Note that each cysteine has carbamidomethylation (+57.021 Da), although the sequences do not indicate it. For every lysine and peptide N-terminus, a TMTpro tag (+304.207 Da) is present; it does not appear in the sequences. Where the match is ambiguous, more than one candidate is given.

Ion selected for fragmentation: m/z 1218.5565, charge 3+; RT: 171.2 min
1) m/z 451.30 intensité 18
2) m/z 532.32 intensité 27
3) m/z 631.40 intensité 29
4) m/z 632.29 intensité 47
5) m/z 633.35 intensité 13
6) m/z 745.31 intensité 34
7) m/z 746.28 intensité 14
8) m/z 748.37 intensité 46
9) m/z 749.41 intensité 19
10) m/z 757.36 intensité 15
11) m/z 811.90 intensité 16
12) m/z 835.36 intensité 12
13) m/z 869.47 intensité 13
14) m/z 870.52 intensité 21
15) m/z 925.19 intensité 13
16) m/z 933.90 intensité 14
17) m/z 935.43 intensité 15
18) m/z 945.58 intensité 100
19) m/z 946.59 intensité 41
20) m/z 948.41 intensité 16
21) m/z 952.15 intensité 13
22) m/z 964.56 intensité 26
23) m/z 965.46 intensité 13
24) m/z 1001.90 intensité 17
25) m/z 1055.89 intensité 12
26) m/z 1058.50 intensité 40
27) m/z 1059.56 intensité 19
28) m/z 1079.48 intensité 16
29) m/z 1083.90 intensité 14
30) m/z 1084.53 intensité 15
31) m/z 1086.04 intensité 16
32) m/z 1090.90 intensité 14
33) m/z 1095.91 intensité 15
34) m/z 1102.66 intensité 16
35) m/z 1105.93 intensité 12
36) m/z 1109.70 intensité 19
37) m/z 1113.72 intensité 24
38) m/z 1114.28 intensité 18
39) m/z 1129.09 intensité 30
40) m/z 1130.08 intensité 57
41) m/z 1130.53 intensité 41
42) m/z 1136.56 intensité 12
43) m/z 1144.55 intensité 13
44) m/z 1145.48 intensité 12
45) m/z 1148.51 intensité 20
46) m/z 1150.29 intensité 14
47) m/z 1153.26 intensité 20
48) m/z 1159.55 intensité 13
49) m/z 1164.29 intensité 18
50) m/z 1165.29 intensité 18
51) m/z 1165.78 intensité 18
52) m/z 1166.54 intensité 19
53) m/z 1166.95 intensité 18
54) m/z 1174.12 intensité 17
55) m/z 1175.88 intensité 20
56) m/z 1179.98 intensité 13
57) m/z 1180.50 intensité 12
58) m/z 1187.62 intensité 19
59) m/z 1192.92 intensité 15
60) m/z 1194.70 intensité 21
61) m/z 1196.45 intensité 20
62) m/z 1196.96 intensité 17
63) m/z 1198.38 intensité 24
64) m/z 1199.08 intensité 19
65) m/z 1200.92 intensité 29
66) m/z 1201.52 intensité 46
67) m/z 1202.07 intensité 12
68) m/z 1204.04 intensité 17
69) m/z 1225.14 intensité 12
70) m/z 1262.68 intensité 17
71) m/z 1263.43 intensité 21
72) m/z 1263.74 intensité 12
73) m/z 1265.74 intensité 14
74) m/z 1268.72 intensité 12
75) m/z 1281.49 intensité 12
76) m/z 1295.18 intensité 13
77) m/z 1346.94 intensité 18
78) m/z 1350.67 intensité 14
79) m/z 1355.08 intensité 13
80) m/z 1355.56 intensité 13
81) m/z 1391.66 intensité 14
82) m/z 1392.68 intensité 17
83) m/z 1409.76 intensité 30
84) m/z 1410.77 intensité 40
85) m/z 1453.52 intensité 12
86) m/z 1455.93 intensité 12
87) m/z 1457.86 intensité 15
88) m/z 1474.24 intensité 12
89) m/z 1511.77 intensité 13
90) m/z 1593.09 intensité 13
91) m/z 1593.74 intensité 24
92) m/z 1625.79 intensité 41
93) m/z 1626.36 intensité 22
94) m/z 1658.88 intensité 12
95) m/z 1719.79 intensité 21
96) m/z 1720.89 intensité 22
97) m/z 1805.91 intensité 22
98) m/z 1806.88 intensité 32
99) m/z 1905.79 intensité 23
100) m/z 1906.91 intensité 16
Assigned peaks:
ion	m/z
y5	632.29
y6	745.31
y8	945.58
y9	1058.50
y11	1262.68
y12	1409.76
y19++	1130.08
y25++	1453.52
b4	748.37
b5	835.36
b6	964.56
b7	1079.48
b8	1166.54
b18++	1196.45
b19++	1225.14
b21++	1355.08
b24++	1511.77
y12-NH3	1392.68
b3-H2O	631.40
b8-H2O	1148.51
y5 iso1	633.35
y6 iso1	746.28
b4 iso1	749.41
y8 iso1	946.59
b6 iso1	965.46
y9 iso1	1059.56
Assignment: QTDVSEDSNDDM(+15.99)DEDEVFGFISLLNLTER [90%]
Formula: C147[13C]7H238N36[15N]2O62S; Mass error: -1.6 ppm; Share of listed intensity explained: 34%; Cleavages seen: 13 of 28; Protein: BRCA2 and CDKN1A-interacting protein (BCCIP, Q9P287); Residues: 108-136; Protein's organism: Homo sapiens; Precursor neutral mass: 3652.648 Da; Stretches of unproven order: Q1-V4, N9-D10, D11-V17, S22-L23, N25-R29

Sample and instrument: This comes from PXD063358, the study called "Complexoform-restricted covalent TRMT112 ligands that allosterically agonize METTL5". Species sampled: Homo sapiens. Peptides were produced with trypsin as the protease. The experiment used CID for fragmentation. Fragments were measured at unit resolution, so match them within 0.5 m/z.